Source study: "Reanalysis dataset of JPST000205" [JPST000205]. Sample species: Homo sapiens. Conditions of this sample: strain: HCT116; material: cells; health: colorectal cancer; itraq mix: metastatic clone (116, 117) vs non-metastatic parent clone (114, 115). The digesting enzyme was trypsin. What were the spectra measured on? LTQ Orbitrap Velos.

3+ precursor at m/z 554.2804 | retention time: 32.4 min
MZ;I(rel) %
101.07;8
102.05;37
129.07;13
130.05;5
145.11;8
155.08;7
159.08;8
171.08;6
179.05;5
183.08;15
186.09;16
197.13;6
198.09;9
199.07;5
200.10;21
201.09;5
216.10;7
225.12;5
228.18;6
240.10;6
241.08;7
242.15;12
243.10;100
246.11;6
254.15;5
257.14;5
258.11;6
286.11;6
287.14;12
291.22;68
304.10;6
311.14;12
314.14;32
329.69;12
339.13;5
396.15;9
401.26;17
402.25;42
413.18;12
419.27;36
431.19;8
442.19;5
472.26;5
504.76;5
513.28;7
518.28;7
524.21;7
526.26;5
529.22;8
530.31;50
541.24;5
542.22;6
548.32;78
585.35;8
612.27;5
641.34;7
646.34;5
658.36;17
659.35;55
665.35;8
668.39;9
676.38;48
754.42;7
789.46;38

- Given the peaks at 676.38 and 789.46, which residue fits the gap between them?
  Measured gap 113.08 versus residue mass 113.08: a match to leucine or isoleucine (L/I).

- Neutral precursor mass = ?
  It comes to 1659.819 Da, via (m/z − 1.00728) × 3.

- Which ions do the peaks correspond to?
  - 101.07: immonium Q
- 102.05: immonium E
- 159.08: int(GT)
- 183.08: int(EA-H2O)
- 186.09: int(GQ)
- 198.09: int(QS-H2O)
- 200.10: int(AQ)
- 201.09: int(EA)
- 216.10: int(QS)
- 240.10: int(QE-H2O)
- 242.15: int(QL)
- 243.10: b2
- 246.11: int(SGT)
- 258.11: int(QE)
- 287.14: int(AQS)
- 291.22: y1
- 314.14: b3
- 329.69: y4-H2O++
- 401.26: y2-H2O
- 402.25: y2-NH3
- 419.27: y2
- 442.19: b4
- 529.22: b5
- 530.31: y3-H2O
- 548.32: y3
- 658.36: y4-H2O
- 659.35: y4-NH3
- 665.35: y11-H2O++
- 676.38: y4
- 789.46: y5

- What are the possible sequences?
  [+42.0106]-AEAQSGTGQLQEQK[+144.1021] (0.99)

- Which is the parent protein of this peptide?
  AP-4 complex accessory subunit RUSC1 (RUSC1, Q9BVN2), residues 471 to 484.